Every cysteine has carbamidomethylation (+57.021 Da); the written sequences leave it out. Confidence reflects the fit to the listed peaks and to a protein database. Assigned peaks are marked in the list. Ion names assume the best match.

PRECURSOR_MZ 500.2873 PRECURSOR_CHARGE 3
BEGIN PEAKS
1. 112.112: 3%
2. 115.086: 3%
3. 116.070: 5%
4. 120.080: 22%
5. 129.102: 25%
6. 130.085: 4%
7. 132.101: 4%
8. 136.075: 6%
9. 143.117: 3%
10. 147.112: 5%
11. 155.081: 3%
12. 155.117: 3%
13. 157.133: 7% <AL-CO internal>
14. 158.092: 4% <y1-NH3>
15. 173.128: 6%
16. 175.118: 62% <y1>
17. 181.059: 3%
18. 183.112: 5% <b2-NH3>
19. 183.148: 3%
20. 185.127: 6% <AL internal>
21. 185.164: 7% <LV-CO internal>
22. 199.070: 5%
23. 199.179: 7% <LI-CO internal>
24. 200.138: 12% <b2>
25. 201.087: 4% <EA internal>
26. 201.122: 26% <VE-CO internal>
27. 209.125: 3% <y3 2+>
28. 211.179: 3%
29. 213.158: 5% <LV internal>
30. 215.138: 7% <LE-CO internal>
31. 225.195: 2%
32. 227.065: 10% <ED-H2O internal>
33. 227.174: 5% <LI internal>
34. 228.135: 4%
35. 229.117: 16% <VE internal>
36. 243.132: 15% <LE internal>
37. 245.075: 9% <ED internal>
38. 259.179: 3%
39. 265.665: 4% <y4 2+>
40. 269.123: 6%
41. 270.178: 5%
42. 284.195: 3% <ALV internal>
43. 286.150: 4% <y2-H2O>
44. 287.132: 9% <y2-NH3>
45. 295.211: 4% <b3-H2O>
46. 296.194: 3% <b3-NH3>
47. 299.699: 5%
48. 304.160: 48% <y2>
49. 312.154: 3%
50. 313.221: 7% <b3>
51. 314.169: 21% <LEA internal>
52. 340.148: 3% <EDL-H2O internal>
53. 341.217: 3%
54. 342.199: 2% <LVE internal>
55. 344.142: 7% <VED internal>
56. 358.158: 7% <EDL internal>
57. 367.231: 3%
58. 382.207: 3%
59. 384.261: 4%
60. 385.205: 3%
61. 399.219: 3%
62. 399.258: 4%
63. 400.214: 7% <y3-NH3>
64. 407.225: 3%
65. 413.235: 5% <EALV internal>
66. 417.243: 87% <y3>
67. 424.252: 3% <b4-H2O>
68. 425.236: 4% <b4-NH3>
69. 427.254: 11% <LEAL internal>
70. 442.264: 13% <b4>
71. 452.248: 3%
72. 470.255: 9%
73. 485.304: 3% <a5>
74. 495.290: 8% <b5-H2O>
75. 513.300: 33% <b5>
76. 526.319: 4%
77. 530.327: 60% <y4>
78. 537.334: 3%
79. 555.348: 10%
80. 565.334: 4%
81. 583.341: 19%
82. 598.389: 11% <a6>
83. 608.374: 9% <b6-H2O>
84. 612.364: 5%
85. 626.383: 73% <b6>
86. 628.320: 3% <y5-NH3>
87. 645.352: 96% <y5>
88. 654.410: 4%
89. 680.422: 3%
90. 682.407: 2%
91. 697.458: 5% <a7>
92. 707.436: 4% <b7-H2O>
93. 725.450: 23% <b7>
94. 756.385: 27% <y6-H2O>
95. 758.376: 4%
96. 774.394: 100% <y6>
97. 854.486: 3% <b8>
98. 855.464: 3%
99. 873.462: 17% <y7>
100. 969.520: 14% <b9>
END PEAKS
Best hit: AKLEALVEDLIER
P(correct): 98%
Other candidates: none
Modified residues: none
Molecular formula: C66H115N17O22
Measured neutral mass: 1497.840 Da

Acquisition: The digesting enzyme was trypsin. MS/MS on Q Exactive Plus, fragmentation by HCD.